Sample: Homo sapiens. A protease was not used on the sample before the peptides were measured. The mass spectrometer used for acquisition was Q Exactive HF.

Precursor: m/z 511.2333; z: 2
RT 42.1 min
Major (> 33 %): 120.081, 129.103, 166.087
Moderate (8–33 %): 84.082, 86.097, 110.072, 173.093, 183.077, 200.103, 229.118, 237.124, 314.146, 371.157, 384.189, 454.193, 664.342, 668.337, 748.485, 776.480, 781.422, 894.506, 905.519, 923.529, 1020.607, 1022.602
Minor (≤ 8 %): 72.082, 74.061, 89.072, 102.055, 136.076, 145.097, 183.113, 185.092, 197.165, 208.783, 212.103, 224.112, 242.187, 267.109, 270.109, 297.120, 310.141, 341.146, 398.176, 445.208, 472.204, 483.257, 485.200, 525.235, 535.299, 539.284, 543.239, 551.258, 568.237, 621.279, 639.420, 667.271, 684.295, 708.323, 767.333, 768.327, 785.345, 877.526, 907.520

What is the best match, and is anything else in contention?
AQNPSGETAF - near certain

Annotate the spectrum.
74.061 [Imm-T], 102.055 [Imm-E], 120.081 [Imm-F], 166.087 [y_1], 183.077 [b_2-NH3], 200.103 [b_2], 237.124 [y_2], 297.120 [b_3-NH3], 314.146 [b_3], 371.157 [internal PSGE], 472.204 [internal PSGET], 543.239 [internal PSGETA], 667.271 [b_7-NH3], 684.295 [b_7], 708.323 [y_7], 767.333 [b_8-H2O], 785.345 [b_8]
Probable co-eluting peptide: KLIGQVHEV/2 at m/z 511.80, with 242.187 [b_2], 384.189 [y_3], 483.257 [y_4], 639.420 [b_6], 668.337 [y_6], 776.480 [b_7], 781.422 [y_7], 894.506 [y_8], 905.519 [b_8]